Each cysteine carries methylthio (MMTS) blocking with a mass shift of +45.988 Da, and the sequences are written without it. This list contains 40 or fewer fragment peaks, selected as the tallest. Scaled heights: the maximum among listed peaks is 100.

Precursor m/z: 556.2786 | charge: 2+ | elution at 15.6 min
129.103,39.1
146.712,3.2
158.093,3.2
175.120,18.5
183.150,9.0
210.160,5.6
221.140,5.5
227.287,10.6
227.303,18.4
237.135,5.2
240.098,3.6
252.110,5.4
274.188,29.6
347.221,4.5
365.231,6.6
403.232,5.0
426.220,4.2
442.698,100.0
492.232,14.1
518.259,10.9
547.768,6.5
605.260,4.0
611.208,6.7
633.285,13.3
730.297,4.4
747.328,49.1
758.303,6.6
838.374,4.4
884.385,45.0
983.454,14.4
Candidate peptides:
1) KVHNDDEVR: very strong
Modified residues: none
Matched intensity: 76%
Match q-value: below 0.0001
Assignments: y1 at 175.120 | y2 at 274.188 | y3 at 403.232 | y4 at 518.259 | y5 at 633.285 | y6 at 747.328 | y7 at 884.385 | y7^2+ at 442.698 | y8 at 983.454 | y8^2+ at 492.232 | b3 at 365.231 | b7 at 838.374 | y1-17 at 158.093 | y6-17 at 730.297 | b2-18 at 210.160 | b3-18 at 347.221 | precursor-17^2+ at 547.768 | int. VH at 237.135 | int. HN at 252.110

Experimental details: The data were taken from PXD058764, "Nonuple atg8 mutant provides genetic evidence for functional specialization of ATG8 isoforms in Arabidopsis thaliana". The biological source of the sample is Arabidopsis thaliana. Proteins were cut into peptides with trypsin. The instrument in this experiment was Orbitrap Exploris 480; ions were fragmented by HCD.